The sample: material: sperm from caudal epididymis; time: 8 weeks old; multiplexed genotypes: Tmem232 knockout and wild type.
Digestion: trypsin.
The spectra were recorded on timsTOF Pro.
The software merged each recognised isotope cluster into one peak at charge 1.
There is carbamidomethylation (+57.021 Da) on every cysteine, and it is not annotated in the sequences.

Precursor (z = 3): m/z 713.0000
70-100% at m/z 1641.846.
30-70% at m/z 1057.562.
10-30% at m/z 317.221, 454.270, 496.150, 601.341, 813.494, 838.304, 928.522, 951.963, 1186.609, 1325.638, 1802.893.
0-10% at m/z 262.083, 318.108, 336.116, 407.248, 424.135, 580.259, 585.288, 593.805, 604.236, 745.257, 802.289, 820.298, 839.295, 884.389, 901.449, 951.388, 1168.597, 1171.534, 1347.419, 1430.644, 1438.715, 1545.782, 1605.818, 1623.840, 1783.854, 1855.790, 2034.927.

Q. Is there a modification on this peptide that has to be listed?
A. Yes, the following: oxidation on M2.

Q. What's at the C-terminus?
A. Lysine, i.e. K.

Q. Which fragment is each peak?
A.
317.221: y3 +IGK
454.270: y4 +H
601.341: y5 +F
813.494: y7 +VL
407.248: y7^2+
928.522: y8 +D
1057.562: y9 +E
1186.609: y10 +E
593.805: y10^2+
1641.846: y15
901.449: y16^2+ +C
951.963: y17^2+ +T
496.150: b4
838.304: b8
951.388: b9 +L
1168.597: y10-18
585.288: y10-17^2+
1623.840: y15-18
1783.854: y16-18
318.108: b3-18
820.298: b8-18
262.083: int. TC

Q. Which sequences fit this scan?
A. SM(+15.99)TCPSTGLEEDVLFHIGK
Conf.: confident, 99%

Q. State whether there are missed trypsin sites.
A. No site was missed.

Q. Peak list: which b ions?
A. b4, b8 and b9.